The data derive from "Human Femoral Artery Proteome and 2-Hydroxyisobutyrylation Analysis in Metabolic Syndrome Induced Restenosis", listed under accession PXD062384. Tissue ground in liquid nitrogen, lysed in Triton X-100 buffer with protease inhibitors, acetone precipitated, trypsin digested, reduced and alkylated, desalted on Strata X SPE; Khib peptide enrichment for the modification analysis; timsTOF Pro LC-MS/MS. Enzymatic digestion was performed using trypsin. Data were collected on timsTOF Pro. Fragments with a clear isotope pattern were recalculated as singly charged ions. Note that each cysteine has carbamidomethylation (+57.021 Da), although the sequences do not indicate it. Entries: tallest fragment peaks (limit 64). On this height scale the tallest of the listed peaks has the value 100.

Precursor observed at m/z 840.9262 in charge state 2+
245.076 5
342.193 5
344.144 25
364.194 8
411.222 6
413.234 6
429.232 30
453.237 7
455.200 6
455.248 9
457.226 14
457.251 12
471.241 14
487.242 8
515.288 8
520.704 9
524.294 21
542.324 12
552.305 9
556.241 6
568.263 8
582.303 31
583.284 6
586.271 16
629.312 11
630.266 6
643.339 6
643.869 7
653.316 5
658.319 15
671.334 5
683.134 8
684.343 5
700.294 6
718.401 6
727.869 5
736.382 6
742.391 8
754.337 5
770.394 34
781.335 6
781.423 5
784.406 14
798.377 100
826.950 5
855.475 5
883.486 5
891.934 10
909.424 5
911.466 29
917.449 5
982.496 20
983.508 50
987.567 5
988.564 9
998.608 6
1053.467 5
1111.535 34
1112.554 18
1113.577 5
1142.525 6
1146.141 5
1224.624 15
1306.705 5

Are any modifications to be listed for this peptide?
Yes. Mods: deamidation on N9.

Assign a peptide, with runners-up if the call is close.
VEDIIEAIN[Deamidated]TFPYR
Estimated confidence: fairly high, 90%
Alternatives: none found

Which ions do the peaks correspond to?
798.377  y6
770.394  b7
1111.535  y9
582.303  y4
429.232  a4
911.466  y7
344.144  b3
982.496  y8
1224.624  y10
471.241  EDII internal
457.226  b4
552.305  b5-H2O
855.475  a8
883.486  b8

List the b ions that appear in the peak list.
b3, b4, b7 and b8.

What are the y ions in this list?
y4, y6, y7, y8, y9 and y10.

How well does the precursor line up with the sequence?
From the calculated m/z, 840.9276, an error of -1.7 ppm follows.